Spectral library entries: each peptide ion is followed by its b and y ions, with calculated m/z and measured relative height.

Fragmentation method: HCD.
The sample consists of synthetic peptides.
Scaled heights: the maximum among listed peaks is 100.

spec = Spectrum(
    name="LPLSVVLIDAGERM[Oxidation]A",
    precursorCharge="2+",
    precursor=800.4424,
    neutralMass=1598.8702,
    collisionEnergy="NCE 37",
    mz=np.array([211.144,324.228,411.260,510.329,609.397,650.293,765.320,878.404,991.488,1090.556,1189.625,1276.657]),
    RelativeIntensity=np.array([100.0,18.8,24.6,8.3,14.0,31.1,24.0,25.3,38.8,25.7,8.7,23.3]),
    label=["b2","b3","b4","b5","b6","y6","y7","y8","y9","y10","y11","y12"]
)

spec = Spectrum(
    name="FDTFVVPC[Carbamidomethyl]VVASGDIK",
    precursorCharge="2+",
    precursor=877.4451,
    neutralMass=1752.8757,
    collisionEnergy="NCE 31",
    mz=np.array([147.113,260.197,263.103,364.150,375.224,432.245,511.219,519.277,523.271,572.805,590.314,610.287,689.383,709.356,788.451,948.482,1045.535,1144.603,1243.672,1390.740]),
    RelativeIntensity=np.array([1.7,3.4,9.1,20.7,0.6,3.1,7.5,9.3,6.0,1.2,12.4,14.5,6.2,2.8,3.6,3.3,100.0,28.8,8.6,1.8]),
    label=["y1","y2","b2","b3","y3","y4","b4","y5","y10 2+","y11 2+","y6","b5","y7","b6","y8","y9","y10","y11","y12","y13"]
)

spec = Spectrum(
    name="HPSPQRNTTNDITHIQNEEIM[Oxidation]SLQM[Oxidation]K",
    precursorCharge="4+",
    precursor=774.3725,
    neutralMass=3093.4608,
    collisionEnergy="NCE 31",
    mz=np.array([147.113,235.119,294.148,322.151,422.207,488.239,533.926,535.291,571.620,614.306,622.323,624.789,652.321,681.331,695.335,731.855,738.349,769.358,776.044,800.385,817.406,825.056,856.927,882.442,920.956,925.113,934.447,981.469,986.475,1011.485,1038.490,1140.527]),
    RelativeIntensity=np.array([18.7,100.0,29.9,4.7,12.8,5.3,22.9,5.0,9.1,24.8,18.6,15.4,7.7,15.0,15.2,56.1,49.9,33.7,10.3,29.7,9.9,9.8,10.6,17.2,7.5,8.6,7.4,12.0,16.6,21.2,9.6,6.9]),
    label=["y1","b2","y2","b3","y3","b13 3+","b14 3+","y4","b15 3+","b16 3+","y5","b11 2+","b17 3+","b12 2+","b18 3+","b13 2+","b19 3+","y6","b20 3+","b14 2+","b7","b21 3+","b15 2+","y7","b16 2+","y23 3+","b24 3+","y16 2+","y25 3+","y8","y17 2+","y9"]
)

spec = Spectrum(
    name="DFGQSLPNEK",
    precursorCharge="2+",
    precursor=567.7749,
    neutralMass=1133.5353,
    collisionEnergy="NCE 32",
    mz=np.array([147.113,263.103,276.155,320.124,390.198,408.217,448.183,487.251,535.215,600.335,648.299,687.367,815.426,872.447]),
    RelativeIntensity=np.array([3.4,32.1,4.9,7.3,6.3,0.4,2.4,100.0,2.2,14.8,0.6,47.2,5.8,52.3]),
    label=["y1","b2","y2","b3","y3","y7 2+","b4","y4","b5","y5","b6","y6","y7","y8"]
)

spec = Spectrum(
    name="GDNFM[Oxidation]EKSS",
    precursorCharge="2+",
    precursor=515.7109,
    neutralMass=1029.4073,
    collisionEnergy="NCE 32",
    mz=np.array([106.050,173.056,193.082,287.099,321.177,372.665,429.687,434.167,450.219,581.202,597.255,710.245,744.323,858.366,925.372]),
    RelativeIntensity=np.array([44.8,64.9,57.0,35.0,47.8,21.8,6.8,13.7,46.9,7.1,100.0,8.8,51.8,23.9,2.6]),
    label=["y1","b2","y2","b3","y3","y6 2+","y7 2+","b4","y4","b5","y5","b6","y6","y7","b8"]
)

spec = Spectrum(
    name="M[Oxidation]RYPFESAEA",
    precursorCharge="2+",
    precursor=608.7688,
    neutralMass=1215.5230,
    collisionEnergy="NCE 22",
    mz=np.array([219.098,290.135,464.205,467.207,499.724,564.245,711.328,750.330,840.371,927.403,998.440]),
    RelativeIntensity=np.array([15.8,5.2,9.3,10.2,25.6,100.0,6.1,7.7,24.3,16.9,50.4]),
    label=["y2","y3","b7 2+","b3","b8 2+","b9 2+","b5","y7","b6","b7","b8"]
)

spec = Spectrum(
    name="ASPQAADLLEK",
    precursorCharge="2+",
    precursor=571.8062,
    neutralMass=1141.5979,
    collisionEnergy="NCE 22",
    mz=np.array([147.113,159.076,256.129,276.155,384.188,389.239,444.245,455.225,492.772,502.324,526.262,536.288,617.350,641.289,688.388,754.373,759.425,867.457,887.483,984.536,996.500,1071.568]),
    RelativeIntensity=np.array([0.4,1.9,0.1,0.4,0.6,0.3,0.2,0.9,100.0,0.5,0.4,2.6,0.6,0.1,1.6,0.1,2.4,0.1,0.7,2.3,0.1,0.1]),
    label=["y1","b2","b3","y2","b4","y3","y8 2+","b5","y9 2+","y4","b6","y10 2+","y5","b7","y6","b8","y7","b9","y8","y9","b10","y10"]
)